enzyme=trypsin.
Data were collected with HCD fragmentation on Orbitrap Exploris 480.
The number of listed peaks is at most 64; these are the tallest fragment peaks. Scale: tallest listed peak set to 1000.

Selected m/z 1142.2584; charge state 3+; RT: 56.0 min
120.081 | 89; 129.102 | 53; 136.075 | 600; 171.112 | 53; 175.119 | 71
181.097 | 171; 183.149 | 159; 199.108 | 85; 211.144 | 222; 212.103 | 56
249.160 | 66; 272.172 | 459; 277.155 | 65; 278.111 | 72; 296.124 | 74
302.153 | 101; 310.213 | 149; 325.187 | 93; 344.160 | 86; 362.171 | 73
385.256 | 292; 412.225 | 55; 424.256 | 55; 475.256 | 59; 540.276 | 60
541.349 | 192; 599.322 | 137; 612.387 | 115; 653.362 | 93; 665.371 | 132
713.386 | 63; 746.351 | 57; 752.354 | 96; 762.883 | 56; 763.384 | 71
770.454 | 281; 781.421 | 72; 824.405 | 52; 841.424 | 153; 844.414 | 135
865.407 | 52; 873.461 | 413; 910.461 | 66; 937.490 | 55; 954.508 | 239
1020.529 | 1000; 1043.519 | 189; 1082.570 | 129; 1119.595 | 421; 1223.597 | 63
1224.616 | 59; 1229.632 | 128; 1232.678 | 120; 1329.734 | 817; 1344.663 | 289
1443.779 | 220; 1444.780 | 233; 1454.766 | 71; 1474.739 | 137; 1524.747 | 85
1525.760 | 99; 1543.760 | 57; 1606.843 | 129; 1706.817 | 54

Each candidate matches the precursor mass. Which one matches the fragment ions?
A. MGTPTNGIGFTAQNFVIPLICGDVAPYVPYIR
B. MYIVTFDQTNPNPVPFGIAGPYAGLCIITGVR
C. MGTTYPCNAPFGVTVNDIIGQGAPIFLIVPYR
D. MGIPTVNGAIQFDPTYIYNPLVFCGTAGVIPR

Option D. How many b and y ions does each candidate match? 1 for A, 1 for B, 1 for C and 21 for D.

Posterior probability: 0.99
Peak identities: immonium F at 120.081 | immonium Y at 136.075 | int. GI at 171.112 | y1 at 175.119 | int. PT-H2O at 181.097 | int. IP-CO at 183.149 | int. PT at 199.108 | int. IP at 211.144 | int. NP at 212.103 | int. YI-CO at 249.160 | y2 at 272.172 | int. YI at 277.155 | b3 at 302.153 | int. PLV at 310.213 | int. NPL at 325.187 | int. PTY-H2O at 344.160 | int. PTY at 362.171 | y3 at 385.256 | int. NPLV at 424.256 | int. PTYI at 475.256 | int. PTVNGA at 540.276 | y5 at 541.349 | b6 at 599.322 | y6 at 612.387 | y13^2 at 665.371 | y14-H2O^2 at 713.386 | y8 at 770.454 | b9-NH3 at 824.405 | b9 at 841.424 | y9 at 873.461 | b10-NH3 at 937.490 | b10 at 954.508 | y10 at 1020.529 | b11 at 1082.570 | y11 at 1119.595 | b12 at 1229.632 | y12 at 1232.678 | y13 at 1329.734 | b13 at 1344.663 | y14 at 1443.779 | y14+i at 1444.780 | b15-H2O at 1524.747 | b15-H2O+i at 1525.760 | y15 at 1606.843